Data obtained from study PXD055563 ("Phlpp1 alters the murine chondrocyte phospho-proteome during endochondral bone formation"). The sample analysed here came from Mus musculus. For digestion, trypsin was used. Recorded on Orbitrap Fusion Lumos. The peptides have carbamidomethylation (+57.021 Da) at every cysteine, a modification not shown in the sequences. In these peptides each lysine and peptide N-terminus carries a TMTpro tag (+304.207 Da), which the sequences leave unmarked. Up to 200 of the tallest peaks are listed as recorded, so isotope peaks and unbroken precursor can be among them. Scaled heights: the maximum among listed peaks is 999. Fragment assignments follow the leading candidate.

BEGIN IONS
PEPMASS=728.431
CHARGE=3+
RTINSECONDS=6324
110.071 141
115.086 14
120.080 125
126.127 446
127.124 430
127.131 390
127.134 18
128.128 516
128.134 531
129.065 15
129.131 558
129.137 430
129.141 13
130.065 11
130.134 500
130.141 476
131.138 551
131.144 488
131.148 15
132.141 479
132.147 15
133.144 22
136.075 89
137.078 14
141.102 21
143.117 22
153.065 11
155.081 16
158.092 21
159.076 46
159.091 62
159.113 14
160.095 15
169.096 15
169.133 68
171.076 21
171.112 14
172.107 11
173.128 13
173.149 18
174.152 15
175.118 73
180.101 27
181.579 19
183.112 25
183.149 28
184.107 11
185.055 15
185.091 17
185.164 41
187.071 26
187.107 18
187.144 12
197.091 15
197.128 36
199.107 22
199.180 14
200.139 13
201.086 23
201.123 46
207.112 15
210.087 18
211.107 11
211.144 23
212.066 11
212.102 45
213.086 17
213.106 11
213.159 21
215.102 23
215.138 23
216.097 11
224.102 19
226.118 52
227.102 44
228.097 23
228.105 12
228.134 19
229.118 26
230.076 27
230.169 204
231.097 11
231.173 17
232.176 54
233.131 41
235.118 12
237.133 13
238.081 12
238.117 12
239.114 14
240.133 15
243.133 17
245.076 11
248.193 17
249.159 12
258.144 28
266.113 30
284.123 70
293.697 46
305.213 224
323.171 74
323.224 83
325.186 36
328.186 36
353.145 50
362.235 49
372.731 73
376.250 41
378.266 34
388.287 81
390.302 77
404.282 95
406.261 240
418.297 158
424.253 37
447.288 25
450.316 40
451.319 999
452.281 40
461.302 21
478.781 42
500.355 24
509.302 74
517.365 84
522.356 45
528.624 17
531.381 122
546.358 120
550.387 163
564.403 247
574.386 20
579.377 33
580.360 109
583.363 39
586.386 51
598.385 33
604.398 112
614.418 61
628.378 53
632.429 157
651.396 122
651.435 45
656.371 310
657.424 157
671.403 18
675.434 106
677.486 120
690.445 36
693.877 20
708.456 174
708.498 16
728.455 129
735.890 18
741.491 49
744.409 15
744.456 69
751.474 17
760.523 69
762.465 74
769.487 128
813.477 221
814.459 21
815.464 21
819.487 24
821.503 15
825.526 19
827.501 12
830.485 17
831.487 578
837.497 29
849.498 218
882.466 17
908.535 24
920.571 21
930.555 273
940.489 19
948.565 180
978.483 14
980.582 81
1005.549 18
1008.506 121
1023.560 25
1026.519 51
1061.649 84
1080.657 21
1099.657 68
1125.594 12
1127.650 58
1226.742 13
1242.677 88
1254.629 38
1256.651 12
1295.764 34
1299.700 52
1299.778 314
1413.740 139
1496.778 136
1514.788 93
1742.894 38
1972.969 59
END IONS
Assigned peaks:
451.319	y1+ +K
550.387	y2+ +V
651.435	y3+ +T
708.456	y4+ +G
837.497	y5+ +E
908.535	y6+ +A
1023.560	y7+ +D
404.282	b1+ +V
517.365	b2+ +L
604.398	b3+ +S
675.434	b4+ +A
762.465	b5+ +S
849.498	b6+ +S
948.565	b7+ +V
1061.649	b8+ +L
690.445	y4-H2O+
819.487	y5-H2O+
1005.549	y7-H2O+
586.386	b3-H2O+
657.424	b4-H2O+
744.456	b5-H2O+
831.487	b6-H2O+
930.555	b7-H2O+
821.503	a6+
920.571	a7+
240.133	internal GTV-H2O
258.144	internal GTV
328.186	internal LVD
305.213	whole tag
126.127	reporter
127.124	reporter
127.131	reporter
127.134	reporter
128.128	reporter
128.134	reporter
129.131	reporter
129.137	reporter
129.141	reporter
130.134	reporter
130.141	reporter
131.138	reporter
131.144	reporter
131.148	reporter
132.141	reporter
132.147	reporter
133.144	reporter
Possible identities:
1. VLSASSVLVDAEGTVK (near certain)
Calculated mass: 2182.2706 Da; Matched intensity: 57%; Organism: Mus musculus; Order not fixed by the main ion series: none
Likely also present: FGFPEGSVELYAEK, charge 3, m/z 727.73; its peaks: b2+ 509.302, y2+ 580.360, y3+ 651.396, b3+ 656.371, y4+ 814.459, b5+ 882.466, b7+ 1026.519, b8+ 1125.594, b9+ 1254.629, y9+ 1299.700